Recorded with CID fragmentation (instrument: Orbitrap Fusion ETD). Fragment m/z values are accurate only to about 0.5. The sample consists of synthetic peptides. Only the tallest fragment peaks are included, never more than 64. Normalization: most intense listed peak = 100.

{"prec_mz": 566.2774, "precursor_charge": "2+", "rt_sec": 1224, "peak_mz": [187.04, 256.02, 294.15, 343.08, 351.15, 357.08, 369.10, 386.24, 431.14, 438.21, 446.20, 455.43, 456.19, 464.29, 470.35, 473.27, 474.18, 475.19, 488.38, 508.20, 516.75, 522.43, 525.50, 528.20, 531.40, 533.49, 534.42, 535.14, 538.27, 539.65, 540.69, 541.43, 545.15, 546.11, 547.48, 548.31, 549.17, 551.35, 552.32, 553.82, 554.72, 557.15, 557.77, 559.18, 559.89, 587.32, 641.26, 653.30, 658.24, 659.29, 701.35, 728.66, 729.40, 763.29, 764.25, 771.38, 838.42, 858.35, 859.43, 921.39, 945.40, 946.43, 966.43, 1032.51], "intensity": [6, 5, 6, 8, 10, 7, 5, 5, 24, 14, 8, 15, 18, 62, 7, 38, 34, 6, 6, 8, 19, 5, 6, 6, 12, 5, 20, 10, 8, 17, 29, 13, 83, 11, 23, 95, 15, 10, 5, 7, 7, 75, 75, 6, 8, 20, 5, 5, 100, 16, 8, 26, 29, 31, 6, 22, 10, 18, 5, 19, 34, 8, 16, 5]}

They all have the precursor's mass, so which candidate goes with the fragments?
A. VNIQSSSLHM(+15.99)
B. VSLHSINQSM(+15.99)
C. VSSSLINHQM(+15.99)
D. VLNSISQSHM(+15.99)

C, namely VSSSLINHQM(+15.99). A count of matched b and y ions gives 4 for A, 6 for B, 17 for C and 3 for D.

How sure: very strong
Explained peaks: 187.04: b2; 256.02: b3-H2O; 294.15: y2; 343.08: b4-H2O; 386.24: y6^2; 431.14: y3; 446.20: a5; 456.19: b5-H2O; 464.29: y8-H2O^2; 473.27: y8^2; 516.75: y9^2; 528.20: y4-NH3; 545.15: y4; 546.11: y4 iso1; 557.15: prec-H2O^2; 587.32: b6; 641.26: y5-NH3; 658.24: y5; 659.29: y5 iso1; 701.35: b7; 771.38: y6; 838.42: b8; 858.35: y7; 859.43: y7 iso1; 945.40: y8; 946.43: y8 iso1; 966.43: b9; 1032.51: y9